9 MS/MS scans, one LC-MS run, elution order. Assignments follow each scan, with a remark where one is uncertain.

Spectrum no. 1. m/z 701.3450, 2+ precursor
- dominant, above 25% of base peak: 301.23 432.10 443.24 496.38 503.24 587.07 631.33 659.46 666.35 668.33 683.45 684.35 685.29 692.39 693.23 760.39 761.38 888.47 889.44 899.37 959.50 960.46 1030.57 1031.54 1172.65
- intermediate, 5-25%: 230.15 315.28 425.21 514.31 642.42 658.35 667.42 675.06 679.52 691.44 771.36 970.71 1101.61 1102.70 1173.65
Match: TQAAAAQEQAEQR
Estimated confidence: 0.99
Precursor error: +7.9 ppm | Explained intensity: 60% | Protein match: histidine kinase (BAE27_15015, A0A1E7YTA0)
Assignments:
ion	m/z
y3	432.10
y4	503.24
y5	631.33
y6	760.39
y7	888.47
y8	959.50
y9	1030.57
y10	1101.61
y11	1172.65
y11 2+	587.07
b2	230.15
b3	301.23
b5	443.24
b6	514.31
b7	642.42
b8	771.36
b9	899.37
b5-H2O	425.21
parent-H2O 2+	692.39
y6 iso1	761.38
y7 iso1	889.44
y8 iso1	960.46
y11 iso1	1173.65

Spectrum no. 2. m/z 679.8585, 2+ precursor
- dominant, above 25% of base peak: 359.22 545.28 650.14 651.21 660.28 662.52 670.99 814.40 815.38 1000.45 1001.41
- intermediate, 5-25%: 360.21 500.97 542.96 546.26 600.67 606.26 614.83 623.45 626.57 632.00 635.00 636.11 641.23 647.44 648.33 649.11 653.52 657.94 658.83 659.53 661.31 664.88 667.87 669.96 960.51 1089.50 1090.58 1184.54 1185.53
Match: LRESGGVDADLAR
Estimated confidence: 0.99
Precursor error: +5.5 ppm | Explained intensity: 60% | Protein match: Phage shock protein A (BAE27_15625, A0A1E7YIJ3)
Assignments:
ion	m/z
y3	359.22
y5	545.28
y6	660.28
y10	960.51
y11	1089.50
y12 2+	623.45
b8	814.40
b10	1000.45
b10 2+	500.97
b12	1184.54
parent-H2O 2+	670.99
y3 iso1	360.21
y5 iso1	546.26
y6 iso1	661.31
b8 iso1	815.38
b10 iso1	1001.41
y11 iso1	1090.58
b12 iso1	1185.53

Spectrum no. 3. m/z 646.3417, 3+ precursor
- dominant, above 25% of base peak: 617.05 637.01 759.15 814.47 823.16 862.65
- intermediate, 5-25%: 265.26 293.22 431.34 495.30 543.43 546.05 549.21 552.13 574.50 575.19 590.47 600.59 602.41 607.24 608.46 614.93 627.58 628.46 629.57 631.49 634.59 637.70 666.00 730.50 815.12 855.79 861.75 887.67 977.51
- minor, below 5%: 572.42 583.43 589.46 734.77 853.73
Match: YEQGEDIIKPQYVVQK
Estimated confidence: 0.99
Precursor error: +4.7 ppm | Explained intensity: 40%
Assignments:
ion	m/z
y7 2+	431.34
y8 2+	495.30
y9 2+	552.13
y10 2+	608.46
y11 2+	666.00
y12 2+	730.50
y13 2+	759.15
y14 2+	823.16
y14 3+	549.21
y15 2+	887.67
b2	293.22
b5	607.24
a2	265.26

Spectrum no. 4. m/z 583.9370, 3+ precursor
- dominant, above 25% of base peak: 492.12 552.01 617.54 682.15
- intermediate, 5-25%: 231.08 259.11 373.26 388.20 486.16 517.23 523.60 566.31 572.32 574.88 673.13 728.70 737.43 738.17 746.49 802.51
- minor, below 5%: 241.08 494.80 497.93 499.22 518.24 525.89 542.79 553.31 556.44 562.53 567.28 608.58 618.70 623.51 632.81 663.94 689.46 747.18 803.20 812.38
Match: [Gln->pyro-Glu]-QFEEMGGHIDHIPEK
Estimated confidence: 0.99
Precursor error: +3.6 ppm | Explained intensity: 68% | Protein match: Uncharacterized protein (BAE27_10475, A0A1E7YLG6)
Assignments:
ion	m/z
y3	373.26
y5	623.51
y8 2+	494.80
y9 2+	523.60
y10 2+	552.01
y11 2+	617.54
y12 2+	682.15
y13 2+	746.49
b2	259.11
b3	388.20
b4	517.23
b11 2+	632.81
b12 2+	689.46
b14 2+	802.51
b2-H2O	241.08
b4-H2O	499.22
a2	231.08
b4 iso1	518.24

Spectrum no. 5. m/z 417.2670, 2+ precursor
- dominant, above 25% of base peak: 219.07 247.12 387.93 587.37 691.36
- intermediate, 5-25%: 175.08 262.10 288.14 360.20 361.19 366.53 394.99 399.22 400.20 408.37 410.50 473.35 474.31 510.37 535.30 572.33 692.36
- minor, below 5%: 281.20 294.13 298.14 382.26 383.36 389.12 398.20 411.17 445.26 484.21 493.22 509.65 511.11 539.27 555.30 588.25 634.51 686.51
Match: FVLLVSR
Estimated confidence: 0.99
Precursor error: +2.8 ppm | Explained intensity: 59% | Protein match: 6,7-dimethyl-8-ribityllumazine synthase (ribH, A0A1E7YLL2)
Assignments:
ion	m/z
y1	175.08
y2	262.10
y3	361.19
y4	474.31
y5	587.37
y5 2+	294.13
y6	686.51
b2	247.12
b3	360.20
b4	473.35
b5	572.33
a2	219.07
a4	445.26
parent-H2O 2+	408.37
y5 iso1	588.25

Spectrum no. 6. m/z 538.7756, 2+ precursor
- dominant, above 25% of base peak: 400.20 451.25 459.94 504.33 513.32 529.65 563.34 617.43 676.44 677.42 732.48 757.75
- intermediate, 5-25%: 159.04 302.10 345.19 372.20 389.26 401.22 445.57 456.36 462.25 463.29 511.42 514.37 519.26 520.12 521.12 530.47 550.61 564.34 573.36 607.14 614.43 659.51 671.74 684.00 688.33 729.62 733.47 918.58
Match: TGWDLDTLR
Estimated confidence: 0.99
Precursor error: +6.3 ppm | Explained intensity: 47% | Protein match: Sugar kinase (BAE27_08375, A0A1E7YYU3)
Assignments:
ion	m/z
y3	389.26
y4	504.33
y5	617.43
y6	732.48
y7	918.58
y7 2+	459.94
b3	345.19
b5	573.36
b6	688.33
y3-NH3	372.20
parent-H2O 2+	529.65
y6 iso1	733.47

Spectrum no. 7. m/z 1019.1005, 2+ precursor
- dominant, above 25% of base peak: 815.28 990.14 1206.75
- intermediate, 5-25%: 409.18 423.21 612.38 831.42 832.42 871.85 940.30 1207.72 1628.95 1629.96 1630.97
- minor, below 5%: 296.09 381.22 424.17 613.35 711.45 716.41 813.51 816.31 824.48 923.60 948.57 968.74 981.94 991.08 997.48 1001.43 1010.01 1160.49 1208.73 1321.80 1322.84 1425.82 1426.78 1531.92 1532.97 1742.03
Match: TGHLPPLDPSVVIVPAGIVR
Estimated confidence: 0.99
Precursor error: +4.0 ppm | Explained intensity: 80% | Protein match: Uncharacterized protein (BAE27_00360, A0A1E7YRS2)
Assignments:
ion	m/z
y6	612.38
y7	711.45
y8	824.48
y9	923.60
y12	1206.75
y13	1321.80
y15	1531.92
y16	1628.95
y16 2+	815.28
y17	1742.03
y18 2+	940.30
y19 2+	968.74
b3	296.09
b4	409.18
b7	716.41
b8	831.42
b14	1425.82
b8-H2O	813.51
b10-H2O	997.48
a4	381.22
parent-H2O 2+	1010.01
y6 iso1	613.35
b8 iso1	832.42
y12 iso1	1207.72
y13 iso1	1322.84
b14 iso1	1426.78
y15 iso1	1532.97
y16 iso1	1629.96

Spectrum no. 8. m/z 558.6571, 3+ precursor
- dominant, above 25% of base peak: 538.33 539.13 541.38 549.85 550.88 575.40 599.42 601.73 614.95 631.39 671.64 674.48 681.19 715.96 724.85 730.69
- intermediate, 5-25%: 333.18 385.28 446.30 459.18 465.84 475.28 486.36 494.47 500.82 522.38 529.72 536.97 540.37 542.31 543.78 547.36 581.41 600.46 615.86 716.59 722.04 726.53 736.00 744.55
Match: TLVATLPAYLNALEGK
Estimated confidence: 0.99
Precursor error: +5.7 ppm | Explained intensity: 40% | Protein match: Preprotein translocase subunit SecA (BAE30_07450, A0A1E7YVY4)
Assignments:
ion	m/z
y3	333.18
y4	446.30
y6	631.39
y7	744.55
y10 2+	538.33
y13 2+	681.19
y14 2+	730.69
b4	385.28
b5	486.36
b6	599.42
b9 2+	465.84
b10 2+	522.38
b12 2+	614.95
b13 2+	671.64
b14 2+	736.00
b6-H2O	581.41

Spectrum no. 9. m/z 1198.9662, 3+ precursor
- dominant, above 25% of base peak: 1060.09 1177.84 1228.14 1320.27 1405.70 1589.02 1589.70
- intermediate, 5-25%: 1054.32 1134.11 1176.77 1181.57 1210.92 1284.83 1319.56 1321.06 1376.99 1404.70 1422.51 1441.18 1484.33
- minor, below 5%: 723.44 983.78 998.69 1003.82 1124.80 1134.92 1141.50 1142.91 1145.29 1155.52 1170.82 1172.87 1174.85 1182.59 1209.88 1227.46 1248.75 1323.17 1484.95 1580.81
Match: FSALPLSAGIAITSPYSIRDTWAPGALGSSSPYLK
Estimated confidence: 0.60
Alternative assignments: none of these, 0.40
Assignments:
ion	m/z
y12	1176.77
y19 2+	1003.82
y25 2+	1319.56
y27 2+	1404.70
y31 2+	1589.02
b12	1141.50
b16	1589.70
b22 2+	1174.85

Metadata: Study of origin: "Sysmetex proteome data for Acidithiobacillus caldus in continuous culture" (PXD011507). The sample material stems from Acidithiobacillus caldus. Enzyme: trypsin. Which instrument and fragmentation? LTQ Orbitrap Elite and CID. Low-resolution MS/MS; allow 0.5 m/z on fragment masses.